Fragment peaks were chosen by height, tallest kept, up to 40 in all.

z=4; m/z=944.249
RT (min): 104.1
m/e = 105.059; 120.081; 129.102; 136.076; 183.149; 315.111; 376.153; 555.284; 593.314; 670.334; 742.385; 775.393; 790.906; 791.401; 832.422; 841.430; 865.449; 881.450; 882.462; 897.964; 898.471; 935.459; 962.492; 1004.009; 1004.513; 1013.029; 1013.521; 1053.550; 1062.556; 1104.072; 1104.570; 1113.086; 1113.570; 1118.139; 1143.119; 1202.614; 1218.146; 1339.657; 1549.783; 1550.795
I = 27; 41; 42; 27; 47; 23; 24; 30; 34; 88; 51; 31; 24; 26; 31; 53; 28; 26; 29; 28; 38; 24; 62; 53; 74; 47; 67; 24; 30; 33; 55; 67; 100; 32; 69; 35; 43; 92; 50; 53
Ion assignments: 1339.657 y12 | 670.334 y12²⁺ | 1004.513 b19-NH3²⁺ | 1113.086 b21²⁺ | 962.492 b18²⁺ | 1104.570 b21-NH3²⁺ | 841.430 b16²⁺ | 1004.009 b19-H2O²⁺ | 1550.795 y14+i | 742.385 b21³⁺ | 1549.783 y14 | 1013.029 b19²⁺ | 1218.146 b23²⁺ | 120.081 Imm-F | 898.471 b17²⁺+i | 1104.072 b21-H2O²⁺ | 775.393 y14²⁺ | 832.422 b16-H2O²⁺ | 1062.556 b20²⁺ | 865.449 y8 | 897.964 b17²⁺ | 136.076 Imm-Y | 791.401 b15²⁺+i | 376.153 internal PYD | 790.906 b15²⁺ | 1053.550 b20-H2O²⁺
Best hit: RQPQGPKPGFMVEGATLETVTPIPYDVVNDLKGGY [highly likely, 90%]
Modified residues: none
Molecular formula: C170H265N43O52S
Calculated monoisotopic mass: 3772.9134 Da
Bond coverage: 9 of 34
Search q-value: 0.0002
Neutral mass: 3772.967 Da

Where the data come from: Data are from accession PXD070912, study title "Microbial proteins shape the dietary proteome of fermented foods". Sample details: material: tempeh; extract: SDS lysate, S-Trap tryptic peptides. Protein digestion was performed with trypsin. Fragmentation: HCD; instrument: Orbitrap Exploris 480.